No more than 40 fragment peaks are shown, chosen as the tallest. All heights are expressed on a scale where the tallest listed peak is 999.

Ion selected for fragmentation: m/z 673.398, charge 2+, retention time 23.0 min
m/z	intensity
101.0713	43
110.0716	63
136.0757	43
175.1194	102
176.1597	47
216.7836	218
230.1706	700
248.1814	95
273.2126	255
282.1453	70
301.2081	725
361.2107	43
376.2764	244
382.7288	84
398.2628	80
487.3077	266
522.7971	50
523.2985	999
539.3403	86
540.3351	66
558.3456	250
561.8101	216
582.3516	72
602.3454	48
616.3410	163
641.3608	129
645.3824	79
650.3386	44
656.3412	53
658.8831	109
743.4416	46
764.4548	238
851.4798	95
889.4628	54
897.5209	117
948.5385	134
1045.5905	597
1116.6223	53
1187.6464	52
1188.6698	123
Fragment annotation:
m/z 376.2764: y1+
m/z 539.3403: y2+
m/z 764.4548: y4+
m/z 382.7288: y4++
m/z 851.4798: y5+
m/z 948.5385: y6+
m/z 1045.5905: y7+
m/z 523.2985: y7++
m/z 301.2081: b1+
m/z 398.2628: b2+
m/z 582.3516: b4+
m/z 273.2126: a1+
m/z 282.1453: internal PPS
m/z 101.0713: Imm-Q
m/z 136.0757: Imm-Y
m/z 230.1706: tag ion
Suggested sequence: (+229.16)-APPSPQYK(+229.16)
Estimated confidence: 99%
Alternatives: none close
Chemical formula: C57[13C]8H102N12[15N]2O16 | Monoisotopic mass: 1344.7807 Da | Matched intensity: 64% | Stretches of unproven order: P5-Q6

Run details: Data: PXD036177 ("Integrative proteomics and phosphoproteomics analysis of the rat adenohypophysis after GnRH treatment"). Source organism: Rattus norvegicus. Digestion: trypsin. Instrument: Q Exactive HF; fragmentation: HCD.